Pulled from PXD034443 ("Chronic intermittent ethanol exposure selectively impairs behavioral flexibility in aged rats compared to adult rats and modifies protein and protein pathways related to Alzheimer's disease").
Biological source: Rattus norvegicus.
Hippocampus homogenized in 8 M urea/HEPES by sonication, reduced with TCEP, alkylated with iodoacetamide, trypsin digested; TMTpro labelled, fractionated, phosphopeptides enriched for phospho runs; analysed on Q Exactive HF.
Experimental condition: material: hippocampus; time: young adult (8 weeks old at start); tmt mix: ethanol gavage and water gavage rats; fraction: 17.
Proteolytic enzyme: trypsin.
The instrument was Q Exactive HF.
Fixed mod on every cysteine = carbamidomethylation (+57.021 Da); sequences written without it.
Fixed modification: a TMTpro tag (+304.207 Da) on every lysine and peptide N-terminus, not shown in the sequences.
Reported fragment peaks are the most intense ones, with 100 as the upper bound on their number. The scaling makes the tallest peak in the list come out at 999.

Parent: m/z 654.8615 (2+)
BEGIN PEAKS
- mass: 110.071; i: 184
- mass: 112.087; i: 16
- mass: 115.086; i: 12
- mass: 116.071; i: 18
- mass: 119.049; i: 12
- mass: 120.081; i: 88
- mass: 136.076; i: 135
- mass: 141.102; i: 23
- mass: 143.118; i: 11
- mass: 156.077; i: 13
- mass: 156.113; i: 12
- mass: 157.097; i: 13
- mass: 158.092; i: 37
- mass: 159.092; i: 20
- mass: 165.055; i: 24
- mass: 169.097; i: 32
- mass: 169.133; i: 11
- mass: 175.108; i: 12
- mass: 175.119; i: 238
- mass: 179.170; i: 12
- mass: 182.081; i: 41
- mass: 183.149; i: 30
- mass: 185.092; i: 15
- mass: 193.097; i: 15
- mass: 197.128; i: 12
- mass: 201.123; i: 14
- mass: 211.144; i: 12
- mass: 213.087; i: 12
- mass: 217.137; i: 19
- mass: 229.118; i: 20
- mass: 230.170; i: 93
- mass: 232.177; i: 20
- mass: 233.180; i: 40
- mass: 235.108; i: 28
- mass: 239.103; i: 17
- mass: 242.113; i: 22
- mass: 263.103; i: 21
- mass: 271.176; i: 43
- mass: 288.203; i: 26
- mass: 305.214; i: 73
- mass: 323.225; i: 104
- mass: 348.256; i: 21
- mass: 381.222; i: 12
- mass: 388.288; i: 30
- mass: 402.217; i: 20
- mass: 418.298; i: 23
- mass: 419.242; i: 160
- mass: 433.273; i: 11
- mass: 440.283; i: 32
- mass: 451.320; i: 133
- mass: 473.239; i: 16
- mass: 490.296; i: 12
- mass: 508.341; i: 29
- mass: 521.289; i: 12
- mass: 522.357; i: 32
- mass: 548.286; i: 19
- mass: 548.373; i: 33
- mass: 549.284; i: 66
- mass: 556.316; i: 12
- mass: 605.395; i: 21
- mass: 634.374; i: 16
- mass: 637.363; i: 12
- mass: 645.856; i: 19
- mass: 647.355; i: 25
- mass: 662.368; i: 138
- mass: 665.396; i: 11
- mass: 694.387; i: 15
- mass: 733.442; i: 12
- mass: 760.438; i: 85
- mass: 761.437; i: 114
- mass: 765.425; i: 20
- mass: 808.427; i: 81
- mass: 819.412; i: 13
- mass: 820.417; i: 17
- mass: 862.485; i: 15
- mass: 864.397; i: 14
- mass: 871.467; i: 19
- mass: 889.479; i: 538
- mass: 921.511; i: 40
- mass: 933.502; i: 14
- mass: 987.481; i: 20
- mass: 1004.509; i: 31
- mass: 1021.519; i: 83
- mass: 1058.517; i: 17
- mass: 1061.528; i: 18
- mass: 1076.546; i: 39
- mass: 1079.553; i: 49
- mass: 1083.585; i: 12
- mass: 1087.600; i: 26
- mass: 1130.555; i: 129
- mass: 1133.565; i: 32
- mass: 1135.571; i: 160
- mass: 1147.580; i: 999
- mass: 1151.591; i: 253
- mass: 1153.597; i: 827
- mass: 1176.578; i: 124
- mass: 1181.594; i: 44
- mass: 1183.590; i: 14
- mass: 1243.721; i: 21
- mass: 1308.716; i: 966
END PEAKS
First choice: DEIVEMIR 99%
PTMs: only the fixed ones; Formula: C50[13C]7H98N12[15N]2O18S; Precursor mass error: +0.4 ppm; Protein's organism: Rattus norvegicus; Measured neutral mass: 1307.708 Da; Residues whose order the peaks leave open: none
Peak identities:
y1+	175.119
y2+	288.203
y3+	419.242
y4+	548.286
y5+	647.355
y6+	760.438
y7+	889.479
b2+	549.284
b3+	662.368
b4+	761.437
b6+	1021.519
y1-NH3+	158.092
y2-NH3+	271.176
y3-NH3+	402.217
y7-H2O+	871.467
a2+	521.289
a3+	634.374
a4+	733.442
p-H2O++	645.856
p+	1308.716
int. IVEM	473.239
imm(R-NH3)	112.087
intact tag	305.214